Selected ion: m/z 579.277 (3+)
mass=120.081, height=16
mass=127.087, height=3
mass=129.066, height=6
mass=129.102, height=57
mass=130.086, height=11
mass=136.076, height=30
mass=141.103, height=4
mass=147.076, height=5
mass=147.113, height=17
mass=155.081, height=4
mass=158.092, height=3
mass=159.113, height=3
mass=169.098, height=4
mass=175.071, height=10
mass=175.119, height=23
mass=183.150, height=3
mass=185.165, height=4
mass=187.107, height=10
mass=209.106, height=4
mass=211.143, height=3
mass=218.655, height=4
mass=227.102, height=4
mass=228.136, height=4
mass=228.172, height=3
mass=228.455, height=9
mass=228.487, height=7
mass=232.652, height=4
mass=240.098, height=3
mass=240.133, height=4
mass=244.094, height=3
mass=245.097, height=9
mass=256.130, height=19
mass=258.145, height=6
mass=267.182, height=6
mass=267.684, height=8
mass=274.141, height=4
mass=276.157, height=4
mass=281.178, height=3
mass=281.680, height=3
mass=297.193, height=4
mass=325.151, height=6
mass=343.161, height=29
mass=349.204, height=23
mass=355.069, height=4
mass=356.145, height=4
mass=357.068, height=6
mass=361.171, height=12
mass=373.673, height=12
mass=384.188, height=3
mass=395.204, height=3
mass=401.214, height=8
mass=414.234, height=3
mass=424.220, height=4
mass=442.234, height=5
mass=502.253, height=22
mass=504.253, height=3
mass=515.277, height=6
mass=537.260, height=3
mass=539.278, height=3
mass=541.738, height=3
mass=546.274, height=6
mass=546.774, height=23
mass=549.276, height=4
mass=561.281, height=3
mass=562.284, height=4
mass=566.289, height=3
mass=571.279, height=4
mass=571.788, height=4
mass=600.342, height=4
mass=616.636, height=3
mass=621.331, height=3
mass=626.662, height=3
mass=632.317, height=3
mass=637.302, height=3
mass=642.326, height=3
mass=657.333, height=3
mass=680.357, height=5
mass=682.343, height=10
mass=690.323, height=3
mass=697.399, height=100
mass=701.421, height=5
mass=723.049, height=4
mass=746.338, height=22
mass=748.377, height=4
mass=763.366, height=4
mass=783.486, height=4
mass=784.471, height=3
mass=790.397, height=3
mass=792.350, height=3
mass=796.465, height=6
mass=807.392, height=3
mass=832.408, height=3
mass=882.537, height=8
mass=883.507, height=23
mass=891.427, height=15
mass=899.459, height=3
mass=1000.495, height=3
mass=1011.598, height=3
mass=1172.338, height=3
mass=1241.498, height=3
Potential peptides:
1. VKEQYQDVPM[Oxidation]PEEK - 98%
Modified residues: oxidation on M10
Molecular formula: C75H118N18O27S
Share of listed intensity explained: 27%
Bond coverage: 8 of 13
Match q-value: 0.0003
Source protein: Plakophilin-2 (PKP2, Q99959)
Residues: 655-668
Protein's organism: Homo sapiens
Neutral mass: 1734.809 Da
Order not fixed by the main ion series: V1-K2, Q4-D7, P11-E12
Annotated peaks: 129.10 [y1-H2O]; 130.09 [y1-NH3]; 136.08 [immonium Y]; 147.11 [y1]; 211.14 [b2-NH3]; 228.17 [b2]; 258.15 [y2-H2O]; 276.16 [y2]; 325.15 [y5^2+]; 373.67 [y6^2+]; 502.25 [y4]; 682.34 [y6-CH4SO]; 690.32 [y11^2+]; 746.34 [y6]; 891.43 [b7]

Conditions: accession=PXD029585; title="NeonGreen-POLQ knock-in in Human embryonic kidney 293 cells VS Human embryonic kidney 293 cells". Sample: Homo sapiens. Sample details: strain: HEK-293T; material: nuclear extract; extract: mNeonGreen-Trap immunoprecipitation. Peptides were produced with trypsin as the protease. Fragmentation was carried out by HCD, with Orbitrap Exploris 480 as the instrument.